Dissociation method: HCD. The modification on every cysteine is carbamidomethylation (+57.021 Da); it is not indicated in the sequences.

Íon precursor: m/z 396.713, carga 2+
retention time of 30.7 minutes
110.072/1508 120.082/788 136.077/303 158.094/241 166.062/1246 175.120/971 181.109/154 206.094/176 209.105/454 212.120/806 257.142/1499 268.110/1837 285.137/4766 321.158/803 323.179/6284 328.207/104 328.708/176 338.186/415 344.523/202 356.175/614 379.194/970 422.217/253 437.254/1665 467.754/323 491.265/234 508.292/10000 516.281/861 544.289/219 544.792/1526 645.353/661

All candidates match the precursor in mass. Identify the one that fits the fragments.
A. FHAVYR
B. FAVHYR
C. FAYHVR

Best fit: A

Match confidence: confident, 99%
Interpreted peaks: Imm-H (110.072), Imm-F (120.082), Imm-Y (136.077), y_1-NH3+ (158.094), y_1+ (175.120), HA-CO internal (181.109), HA internal (209.105), a_2+ (257.142), b_2+ (285.137), y_2-NH3+ (321.158), y_5++ (323.179), y_2+ (338.186), b_3+ (356.175), y_3+ (437.254), y_4-NH3+ (491.265), y_4+ (508.292), y_5+ (645.353)